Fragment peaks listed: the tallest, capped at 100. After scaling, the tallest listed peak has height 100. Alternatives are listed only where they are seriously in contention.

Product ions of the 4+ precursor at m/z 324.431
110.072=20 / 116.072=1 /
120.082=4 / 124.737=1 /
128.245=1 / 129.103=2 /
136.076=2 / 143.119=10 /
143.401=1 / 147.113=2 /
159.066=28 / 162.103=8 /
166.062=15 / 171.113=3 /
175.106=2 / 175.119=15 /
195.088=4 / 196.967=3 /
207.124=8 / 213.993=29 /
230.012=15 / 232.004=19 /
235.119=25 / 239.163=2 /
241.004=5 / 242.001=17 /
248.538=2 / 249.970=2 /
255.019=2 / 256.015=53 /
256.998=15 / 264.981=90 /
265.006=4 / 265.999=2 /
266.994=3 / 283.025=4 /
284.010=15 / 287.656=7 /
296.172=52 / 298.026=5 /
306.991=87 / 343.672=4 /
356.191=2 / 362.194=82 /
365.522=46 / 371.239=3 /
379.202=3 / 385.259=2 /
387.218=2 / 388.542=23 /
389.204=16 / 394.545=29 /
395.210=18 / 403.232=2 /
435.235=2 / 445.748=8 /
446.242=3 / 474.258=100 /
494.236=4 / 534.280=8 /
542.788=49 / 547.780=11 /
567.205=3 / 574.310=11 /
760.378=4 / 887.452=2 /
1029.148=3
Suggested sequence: LPHGLGEPYRR (0.99)
Modified residues: none | Calculated mass: 1293.6942 Da | Explained intensity: 40% | Bond coverage: 7 of 10 | Protein: TSC22 domain family protein 4 (TSC22D4, Q9Y3Q8) | Protein positions: 77-87 | Species: Homo sapiens | Observed mass: 1293.695 Da | Order not fixed by the main ion series: G6-E7, P8-R10
Annotation:
| m/z | ion |
|---|---|
| 110.072 | imm. H |
| 136.076 | imm. Y |
| 175.119 | y(1) |
| 287.656 | y(4)-NH3++ |
| 296.172 | y(4)++ |
| 362.194 | y(9)+++ |
| 387.218 | b(4)-H2O |
| 389.204 | y(6)++ |
| 394.545 | y(10)+++ |
| 445.748 | y(7)++ |
| 474.258 | y(8)++ |
| 534.280 | y(9)-NH3++ |
| 542.788 | y(9)++ |
| 574.310 | y(4)-NH3 |
| 760.378 | y(6)-NH3 |

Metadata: Sampled organism(s): Homo sapiens. The peptides come from proteins digested with trypsin. MS2 fragmentation method: HCD.